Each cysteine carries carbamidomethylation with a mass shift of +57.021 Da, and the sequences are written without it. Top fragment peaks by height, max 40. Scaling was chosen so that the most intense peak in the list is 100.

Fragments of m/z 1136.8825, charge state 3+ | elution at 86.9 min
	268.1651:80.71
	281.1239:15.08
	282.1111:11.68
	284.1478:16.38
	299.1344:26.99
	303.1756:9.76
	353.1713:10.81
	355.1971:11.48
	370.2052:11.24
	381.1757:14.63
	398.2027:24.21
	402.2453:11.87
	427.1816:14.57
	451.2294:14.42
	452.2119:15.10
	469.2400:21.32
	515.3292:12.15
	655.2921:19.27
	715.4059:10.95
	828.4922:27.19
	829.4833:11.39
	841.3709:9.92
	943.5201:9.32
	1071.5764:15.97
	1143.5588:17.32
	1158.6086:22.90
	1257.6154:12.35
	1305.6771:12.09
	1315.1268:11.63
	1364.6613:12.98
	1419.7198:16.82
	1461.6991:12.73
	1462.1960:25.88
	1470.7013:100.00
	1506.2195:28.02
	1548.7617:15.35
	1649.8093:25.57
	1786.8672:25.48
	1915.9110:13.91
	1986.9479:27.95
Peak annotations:
303.1756: y2 +QR
402.2453: y3 +V
515.3292: y4 +I
715.4059: y6 +AE
828.4922: y7 +L
943.5201: y8 +D
1071.5764: y10 +GA
1158.6086: y11 +S
1305.6771: y12 +F
1419.7198: y13 +N
1548.7617: y14 +E
1649.8093: y15 +T
1786.8672: y16 +H
1915.9110: y17 +E
1986.9479: y18 +A
1143.5588: y20(2+) +WI
1257.6154: y22(2+) +LD
1315.1268: y23(2+) +D
1364.6613: y24(2+) +V
1470.7013: y26(2+) +PD
1506.2195: y27(2+) +A
299.1344: b3 +NSP
398.2027: b4 +V
469.2400: b5 +A
1461.6991: y26-H2O(2+)
1462.1960: y26-NH3(2+)
281.1239: b3-H2O
282.1111: b3-NH3
381.1757: b4-NH3
451.2294: b5-H2O
452.2119: b5-NH3
370.2052: a4
268.1651: int PVA
355.1971: int SPVA
427.1816: int PDVD
655.2921: int PDVDLD
Candidate: NSPVAPDVDLDWIAEHTENFSGADLAEIVQR
Certainty: almost certain, 99%
Monoisotopic mass: 3407.6270 Da
Mass error: -0.4 ppm
Cleavages seen: 22 of 30
Source protein: Cdc48-like protein, putative (EHI_176970, C4LY22)
Organism: Entamoeba histolytica
Measured neutral mass: 3407.626 Da
Order not shown by the fragments: N1-P3, P6-D7, L10-D11, W12-I13, G22-A23, A26-E27, Q30-R31

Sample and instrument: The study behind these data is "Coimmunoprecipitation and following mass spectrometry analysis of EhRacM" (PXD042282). Organism(s): Entamoeba histolytica HM-1:IMSS. Recorded for this sample: strain: HM-1:IMSS; material: trophozoites; genotype: empty vector (pEhEx-HA mock); treatment: DSP crosslinking; medium: BIS medium; extract: anti-HA co-immunoprecipitation eluate. The protease used was trypsin. The peptides were measured on Orbitrap Fusion Lumos.